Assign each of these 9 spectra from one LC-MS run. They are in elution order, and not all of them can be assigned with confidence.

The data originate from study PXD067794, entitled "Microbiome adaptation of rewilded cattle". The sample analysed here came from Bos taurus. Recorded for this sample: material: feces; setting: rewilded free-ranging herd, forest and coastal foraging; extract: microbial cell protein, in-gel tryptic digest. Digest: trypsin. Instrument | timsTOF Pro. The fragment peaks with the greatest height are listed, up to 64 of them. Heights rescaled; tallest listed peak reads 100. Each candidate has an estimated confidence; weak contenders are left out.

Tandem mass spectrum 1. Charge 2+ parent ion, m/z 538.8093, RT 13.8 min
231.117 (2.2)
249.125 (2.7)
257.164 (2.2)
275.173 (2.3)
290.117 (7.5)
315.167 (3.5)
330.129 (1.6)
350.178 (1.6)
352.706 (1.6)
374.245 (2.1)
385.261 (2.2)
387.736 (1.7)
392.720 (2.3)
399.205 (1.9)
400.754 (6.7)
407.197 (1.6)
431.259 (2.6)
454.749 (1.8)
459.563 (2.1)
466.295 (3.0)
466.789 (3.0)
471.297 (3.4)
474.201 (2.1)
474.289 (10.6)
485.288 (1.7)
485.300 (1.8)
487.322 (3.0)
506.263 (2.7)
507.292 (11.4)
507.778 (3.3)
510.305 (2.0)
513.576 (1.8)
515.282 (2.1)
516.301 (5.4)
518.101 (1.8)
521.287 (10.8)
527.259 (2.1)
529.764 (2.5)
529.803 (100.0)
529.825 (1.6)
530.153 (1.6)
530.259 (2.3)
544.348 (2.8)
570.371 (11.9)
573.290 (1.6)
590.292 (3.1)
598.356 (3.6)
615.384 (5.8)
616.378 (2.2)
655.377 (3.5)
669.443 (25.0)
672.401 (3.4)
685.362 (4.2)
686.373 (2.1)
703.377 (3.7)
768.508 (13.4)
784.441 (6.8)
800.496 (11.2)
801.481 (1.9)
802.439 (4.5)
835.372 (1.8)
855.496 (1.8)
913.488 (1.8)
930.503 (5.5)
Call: EFK[Carbamidomethyl]QLVQK [75%] or other [25%]
Annotated peaks:
249.125,a(2)
275.173,y(2)
374.245,y(3)
392.720,b(6)-H2O^2+
400.754,y(6)^2+
474.289,y(7)^2+
487.322,y(4)
529.803,parent-H2O^2+
590.292,b(4)
598.356,y(5)-NH3
615.384,y(5)
685.362,b(5)-H2O
703.377,b(5)
784.441,b(6)-H2O
800.496,y(6)
802.439,b(6)
913.488,b(7)-NH3
930.503,b(7)

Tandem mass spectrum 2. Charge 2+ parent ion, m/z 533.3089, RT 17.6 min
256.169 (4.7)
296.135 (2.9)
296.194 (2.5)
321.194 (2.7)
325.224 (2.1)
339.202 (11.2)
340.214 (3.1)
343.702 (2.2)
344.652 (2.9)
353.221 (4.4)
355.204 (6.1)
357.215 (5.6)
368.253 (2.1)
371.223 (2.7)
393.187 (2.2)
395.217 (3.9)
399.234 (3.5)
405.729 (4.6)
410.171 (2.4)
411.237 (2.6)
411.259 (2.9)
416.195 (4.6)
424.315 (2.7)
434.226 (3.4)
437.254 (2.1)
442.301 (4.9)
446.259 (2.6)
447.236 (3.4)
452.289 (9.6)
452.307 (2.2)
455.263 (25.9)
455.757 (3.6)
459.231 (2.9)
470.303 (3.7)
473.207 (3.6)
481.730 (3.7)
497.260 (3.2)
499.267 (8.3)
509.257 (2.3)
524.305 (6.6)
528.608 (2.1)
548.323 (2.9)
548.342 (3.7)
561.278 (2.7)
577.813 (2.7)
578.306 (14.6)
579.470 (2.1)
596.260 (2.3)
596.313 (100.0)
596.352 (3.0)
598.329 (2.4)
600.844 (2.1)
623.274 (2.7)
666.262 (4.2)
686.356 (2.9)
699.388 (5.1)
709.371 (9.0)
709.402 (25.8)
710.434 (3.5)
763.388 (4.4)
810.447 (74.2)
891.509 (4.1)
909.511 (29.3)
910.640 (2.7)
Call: not identified

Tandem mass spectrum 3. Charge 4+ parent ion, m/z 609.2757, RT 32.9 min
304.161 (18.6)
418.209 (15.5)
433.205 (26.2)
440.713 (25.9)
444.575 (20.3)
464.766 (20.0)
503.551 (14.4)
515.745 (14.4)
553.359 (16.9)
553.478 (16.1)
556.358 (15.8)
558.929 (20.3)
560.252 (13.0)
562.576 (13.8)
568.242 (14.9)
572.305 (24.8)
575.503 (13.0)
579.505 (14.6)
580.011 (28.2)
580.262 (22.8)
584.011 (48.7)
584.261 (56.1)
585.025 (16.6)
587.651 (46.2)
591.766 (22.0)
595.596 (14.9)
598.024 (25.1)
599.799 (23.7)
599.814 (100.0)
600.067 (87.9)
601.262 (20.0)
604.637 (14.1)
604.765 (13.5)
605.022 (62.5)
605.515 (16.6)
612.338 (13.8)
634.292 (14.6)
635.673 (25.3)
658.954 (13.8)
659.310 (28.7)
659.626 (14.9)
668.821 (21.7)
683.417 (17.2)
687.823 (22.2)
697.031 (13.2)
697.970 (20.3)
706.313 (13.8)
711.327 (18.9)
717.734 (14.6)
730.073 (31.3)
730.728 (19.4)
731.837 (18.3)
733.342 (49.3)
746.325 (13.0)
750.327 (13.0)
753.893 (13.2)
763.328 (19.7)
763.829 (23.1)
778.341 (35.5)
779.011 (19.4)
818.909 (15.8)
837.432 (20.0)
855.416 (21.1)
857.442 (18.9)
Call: TPFNPNHTYESEFHVSQ[Deamidated]NER [20%] or TPFNPNHTYESEFHVSQN[Deamidated]ER [10%] or other [70%]
Too few site-determining ions to place the modification firmly.
Annotated peaks under the best match:
304.161,y(2)
418.209,y(3)
584.011,y(19)^4+
584.261,y(19)^4+ 13C
601.262,b(10)^2+
604.765,parent-H2O^4+
605.022,parent-NH3^4+
658.954,y(16)^3+
733.342,y(6)
763.328,y(12)^2+
763.829,y(12)^2+ 13C
778.341,y(19)^3+

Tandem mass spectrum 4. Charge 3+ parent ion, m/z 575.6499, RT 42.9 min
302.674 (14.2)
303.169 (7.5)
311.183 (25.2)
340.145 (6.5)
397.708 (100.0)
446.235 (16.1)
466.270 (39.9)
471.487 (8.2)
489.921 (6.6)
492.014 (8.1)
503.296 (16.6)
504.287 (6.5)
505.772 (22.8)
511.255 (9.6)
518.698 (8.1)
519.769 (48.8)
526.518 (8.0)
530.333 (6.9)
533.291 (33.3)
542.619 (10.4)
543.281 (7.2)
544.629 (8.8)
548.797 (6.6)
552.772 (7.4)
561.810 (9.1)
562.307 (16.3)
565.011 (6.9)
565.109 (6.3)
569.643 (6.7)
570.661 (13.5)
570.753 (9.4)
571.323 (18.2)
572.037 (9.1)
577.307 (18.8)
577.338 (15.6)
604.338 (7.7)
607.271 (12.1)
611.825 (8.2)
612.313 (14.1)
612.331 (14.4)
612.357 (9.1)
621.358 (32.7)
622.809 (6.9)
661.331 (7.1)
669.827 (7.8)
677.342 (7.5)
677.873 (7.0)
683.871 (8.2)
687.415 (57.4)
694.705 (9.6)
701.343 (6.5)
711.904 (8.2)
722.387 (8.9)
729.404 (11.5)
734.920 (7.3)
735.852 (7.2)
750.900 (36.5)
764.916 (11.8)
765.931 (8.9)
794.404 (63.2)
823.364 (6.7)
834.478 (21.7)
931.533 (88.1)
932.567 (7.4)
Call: AARPHAW[Trp->Kynurenin]PFIASLQR [40%] or other [60%]
Annotated peaks:
302.674,b(6)^2+
397.708,b(7)^2+
446.235,b(8)^2+
466.270,y(8)^2+
503.296,y(4)
511.255,b(9)-NH3^2+
519.769,b(9)^2+
533.291,b(5)
569.643,parent-H2O^3+
604.338,b(6)
611.825,b(11)^2+
687.415,y(6)
794.404,b(7)
834.478,y(7)
931.533,y(8)

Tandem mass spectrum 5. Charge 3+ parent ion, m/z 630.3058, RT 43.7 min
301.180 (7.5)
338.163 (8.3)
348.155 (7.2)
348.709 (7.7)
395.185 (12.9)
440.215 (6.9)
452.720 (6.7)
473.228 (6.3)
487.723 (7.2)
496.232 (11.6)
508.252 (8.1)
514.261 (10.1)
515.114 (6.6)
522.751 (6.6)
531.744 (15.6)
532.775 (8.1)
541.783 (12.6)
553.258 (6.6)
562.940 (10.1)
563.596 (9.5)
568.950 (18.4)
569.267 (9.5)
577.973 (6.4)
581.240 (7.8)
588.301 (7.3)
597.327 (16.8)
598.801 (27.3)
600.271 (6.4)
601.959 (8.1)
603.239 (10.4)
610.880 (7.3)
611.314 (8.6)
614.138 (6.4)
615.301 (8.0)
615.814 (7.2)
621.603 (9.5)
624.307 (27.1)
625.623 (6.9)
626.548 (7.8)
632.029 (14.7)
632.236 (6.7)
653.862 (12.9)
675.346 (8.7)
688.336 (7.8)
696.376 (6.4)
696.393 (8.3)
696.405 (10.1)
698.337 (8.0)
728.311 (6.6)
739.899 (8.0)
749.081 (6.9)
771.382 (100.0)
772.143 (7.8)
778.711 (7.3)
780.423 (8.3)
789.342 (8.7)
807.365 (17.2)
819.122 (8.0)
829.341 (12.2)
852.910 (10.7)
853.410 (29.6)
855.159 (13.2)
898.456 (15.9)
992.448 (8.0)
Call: SPYPTFNPSSDVEALHK [85%] or other [15%]
Calculated mass: 1887.9003 Da
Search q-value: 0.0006
Cleavage: one end was not made by the enzyme
Residues whose order the peaks leave open: S1-P2, P4-F6, P8-S9, S10-D11, E13-K17
Annotated peaks:
348.155,b(3)
348.709,y(6)^2+
532.775,y(10)-H2O^2+
541.783,y(10)^2+
597.327,y(5)
598.801,y(11)^2+
624.307,parent-H2O^3+
696.405,y(6)
771.382,y(14)^2+
789.342,b(7)-H2O
807.365,b(7)
852.910,y(15)^2+
898.456,y(8)

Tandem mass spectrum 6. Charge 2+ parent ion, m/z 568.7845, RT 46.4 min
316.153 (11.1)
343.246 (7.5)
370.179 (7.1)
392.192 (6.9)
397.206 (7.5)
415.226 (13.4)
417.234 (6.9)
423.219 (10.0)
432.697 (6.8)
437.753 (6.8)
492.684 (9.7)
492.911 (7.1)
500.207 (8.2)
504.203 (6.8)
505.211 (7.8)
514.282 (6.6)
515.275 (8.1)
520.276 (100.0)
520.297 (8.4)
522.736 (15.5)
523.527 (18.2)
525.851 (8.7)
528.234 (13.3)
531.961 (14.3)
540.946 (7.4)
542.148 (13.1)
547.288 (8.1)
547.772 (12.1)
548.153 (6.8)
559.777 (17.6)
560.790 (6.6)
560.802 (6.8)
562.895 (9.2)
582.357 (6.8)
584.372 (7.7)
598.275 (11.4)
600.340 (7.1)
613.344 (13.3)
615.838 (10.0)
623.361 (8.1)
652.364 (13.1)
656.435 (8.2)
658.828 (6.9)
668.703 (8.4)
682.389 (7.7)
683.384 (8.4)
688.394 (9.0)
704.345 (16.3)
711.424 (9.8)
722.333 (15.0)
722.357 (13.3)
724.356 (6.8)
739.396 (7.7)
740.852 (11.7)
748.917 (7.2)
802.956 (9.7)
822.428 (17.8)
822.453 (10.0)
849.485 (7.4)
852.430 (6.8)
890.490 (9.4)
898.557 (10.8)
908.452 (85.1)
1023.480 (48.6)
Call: IDSVW[Oxidation]PFEK [75%] or other [25%]
Annotated peaks:
316.153,b(3)
397.206,b(4)-H2O
415.226,b(4)
423.219,y(3)
520.276,y(4)
559.777,parent-H2O^2+
704.345,y(5)-H2O
722.357,y(5)
908.452,y(7)
1023.480,y(8)

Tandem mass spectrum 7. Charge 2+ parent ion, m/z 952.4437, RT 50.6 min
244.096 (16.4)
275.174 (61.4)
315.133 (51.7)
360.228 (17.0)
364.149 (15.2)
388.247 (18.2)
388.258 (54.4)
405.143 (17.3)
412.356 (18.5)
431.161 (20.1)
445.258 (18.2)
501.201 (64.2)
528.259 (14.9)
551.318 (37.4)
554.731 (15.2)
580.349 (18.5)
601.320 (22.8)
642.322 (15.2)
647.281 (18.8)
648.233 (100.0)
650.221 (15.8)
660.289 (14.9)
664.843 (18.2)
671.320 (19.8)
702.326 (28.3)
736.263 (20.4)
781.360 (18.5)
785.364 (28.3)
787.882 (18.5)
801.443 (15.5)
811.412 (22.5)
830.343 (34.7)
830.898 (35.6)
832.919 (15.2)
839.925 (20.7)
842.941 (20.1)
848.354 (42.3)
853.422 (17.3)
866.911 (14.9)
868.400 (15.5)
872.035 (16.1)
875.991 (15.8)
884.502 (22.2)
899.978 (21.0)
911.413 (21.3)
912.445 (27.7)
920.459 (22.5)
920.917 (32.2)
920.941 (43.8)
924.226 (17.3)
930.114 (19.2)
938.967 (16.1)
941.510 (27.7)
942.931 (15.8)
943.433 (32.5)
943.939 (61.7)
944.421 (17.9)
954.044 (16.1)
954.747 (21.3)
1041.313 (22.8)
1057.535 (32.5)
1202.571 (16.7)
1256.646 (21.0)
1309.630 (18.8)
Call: [Carbamidomethyl]-GEADAM[Oxidation]SLDGGYLYIAGK [75%] or other [25%]
Annotated peaks:
244.096,b(2)
275.174,y(3)
315.133,b(3)
388.258,y(4)
501.201,b(5)
551.318,y(5)
648.233,b(6)
830.343,b(8)-H2O
830.898,y(16)^2+
848.354,b(8)
884.502,y(8)
941.510,y(9)
943.433,parent-H2O^2+
943.939,parent-NH3^2+
1256.646,y(12)

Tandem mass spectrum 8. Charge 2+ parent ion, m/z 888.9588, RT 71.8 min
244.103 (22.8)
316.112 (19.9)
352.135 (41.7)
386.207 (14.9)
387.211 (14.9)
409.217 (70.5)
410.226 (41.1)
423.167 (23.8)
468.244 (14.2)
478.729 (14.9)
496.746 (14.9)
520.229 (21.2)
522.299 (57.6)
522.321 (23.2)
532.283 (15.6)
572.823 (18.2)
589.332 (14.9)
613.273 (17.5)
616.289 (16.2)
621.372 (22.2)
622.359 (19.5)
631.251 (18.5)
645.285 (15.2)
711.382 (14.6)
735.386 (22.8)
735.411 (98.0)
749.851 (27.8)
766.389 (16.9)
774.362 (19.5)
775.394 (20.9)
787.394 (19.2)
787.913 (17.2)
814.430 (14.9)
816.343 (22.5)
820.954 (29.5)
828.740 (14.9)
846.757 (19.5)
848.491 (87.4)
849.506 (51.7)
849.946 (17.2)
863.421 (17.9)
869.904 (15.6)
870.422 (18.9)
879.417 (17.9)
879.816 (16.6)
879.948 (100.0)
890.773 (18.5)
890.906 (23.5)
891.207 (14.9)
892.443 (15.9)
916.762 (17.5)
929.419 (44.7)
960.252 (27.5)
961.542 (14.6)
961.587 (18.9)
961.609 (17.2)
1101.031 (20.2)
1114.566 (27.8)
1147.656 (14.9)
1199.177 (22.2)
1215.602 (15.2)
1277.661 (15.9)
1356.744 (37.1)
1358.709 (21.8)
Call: [Carbamidomethyl]-GLGTDEDAIINVLAYR [70%] or other [30%]
Annotated peaks:
316.112,int(EDA)
386.207,b(4)
409.217,y(3)
522.299,y(4)
621.372,y(5)
735.411,y(6)
766.389,y(14)-H2O^2+
775.394,y(14)^2+
816.343,b(8)
848.491,y(7)
879.948,parent-H2O^2+
929.419,b(9)
961.587,y(8)
1147.656,y(10)

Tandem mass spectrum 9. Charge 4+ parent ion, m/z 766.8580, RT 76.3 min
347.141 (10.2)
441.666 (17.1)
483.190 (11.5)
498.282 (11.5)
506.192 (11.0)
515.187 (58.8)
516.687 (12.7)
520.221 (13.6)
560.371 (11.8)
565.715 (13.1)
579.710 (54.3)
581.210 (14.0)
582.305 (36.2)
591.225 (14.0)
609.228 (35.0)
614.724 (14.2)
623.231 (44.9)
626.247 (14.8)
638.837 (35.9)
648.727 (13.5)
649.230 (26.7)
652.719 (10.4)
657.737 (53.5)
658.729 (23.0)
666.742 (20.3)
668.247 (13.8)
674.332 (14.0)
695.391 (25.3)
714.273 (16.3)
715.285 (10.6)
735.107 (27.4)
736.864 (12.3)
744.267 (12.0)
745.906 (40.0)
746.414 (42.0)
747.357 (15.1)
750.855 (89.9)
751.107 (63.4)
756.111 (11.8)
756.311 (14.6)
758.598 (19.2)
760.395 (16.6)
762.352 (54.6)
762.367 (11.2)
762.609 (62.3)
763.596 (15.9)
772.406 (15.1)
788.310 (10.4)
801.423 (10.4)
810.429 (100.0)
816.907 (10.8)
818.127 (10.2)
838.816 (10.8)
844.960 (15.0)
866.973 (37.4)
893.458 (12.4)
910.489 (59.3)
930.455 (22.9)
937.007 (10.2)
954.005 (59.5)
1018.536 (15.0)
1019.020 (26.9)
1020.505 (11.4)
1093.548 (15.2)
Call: M[Dioxidation]EDKMSQM[Oxidation]ESSIETIINIFHQYSVR [20%] or MEDKM[Dioxidation]SQM[Oxidation]ESSIETIINIFHQYSVR [15%] or other [65%]
Too few site-determining ions to place the modification firmly.
Annotated peaks under the best match:
347.141,int(MSQ)
441.666,b(7)^2+
506.192,b(8)-H2O^2+
515.187,b(8)^2+
579.710,b(9)^2+
582.305,y(9)^2+
614.724,b(10)-NH3^2+
623.231,b(10)^2+
638.837,y(10)^2+
649.230,b(5)-H2O
657.737,b(11)-H2O^2+
666.742,b(11)^2+
695.391,y(11)^2+
714.273,b(12)-H2O^2+
745.906,y(12)^2+
750.855,parent-CH4SO^4+
751.107,parent-CH4SO^4+ 13C
762.352,parent-H2O^4+
762.609,parent-NH3^4+
801.423,y(13)-H2O^2+
810.429,y(13)^2+
866.973,y(14)^2+
910.489,y(15)^2+
954.005,y(16)^2+
1018.536,y(17)^2+